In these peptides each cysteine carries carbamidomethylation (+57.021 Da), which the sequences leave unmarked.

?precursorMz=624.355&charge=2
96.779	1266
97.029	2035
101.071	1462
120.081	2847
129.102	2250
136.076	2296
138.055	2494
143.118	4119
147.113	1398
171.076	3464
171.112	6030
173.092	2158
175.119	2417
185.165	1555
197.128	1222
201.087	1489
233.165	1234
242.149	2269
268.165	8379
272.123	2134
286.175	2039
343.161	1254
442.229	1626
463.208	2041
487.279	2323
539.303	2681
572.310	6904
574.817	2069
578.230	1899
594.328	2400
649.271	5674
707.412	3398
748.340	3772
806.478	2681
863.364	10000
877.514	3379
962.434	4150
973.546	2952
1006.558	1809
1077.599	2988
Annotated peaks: y1 +K = 147.113, y5 = 594.328, y6 +L = 707.412, y7 +V = 806.478, y8 +A = 877.514, y9 +E = 1006.558, y10 +A = 1077.599, y10^2 = 539.303, y11^2 +A = 574.817, b2 +VA = 171.112, b3 +A = 242.149, b5 +EA = 442.229, y1-H2O = 129.102, a2 = 143.118, int AAE = 272.123, int AAEA = 343.161
Top hit: VAAEAVLSMTKK
Probability correct: 99%
Calculated mass: 1246.6955 Da | Intensity explained: 36% | Backbone bonds with an ion: 8 of 11 | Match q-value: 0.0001 | Precursor neutral mass: 1246.695 Da | Stretches of unproven order: S8-K11

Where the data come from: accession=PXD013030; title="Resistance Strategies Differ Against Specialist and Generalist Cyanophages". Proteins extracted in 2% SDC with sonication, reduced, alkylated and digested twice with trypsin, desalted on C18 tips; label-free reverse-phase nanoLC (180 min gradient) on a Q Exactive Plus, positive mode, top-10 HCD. Conditions of this sample: organism: Synechococcus; treatment: cyanophage infection. Enzymatic digestion was performed using trypsin. Fragmentation by HCD.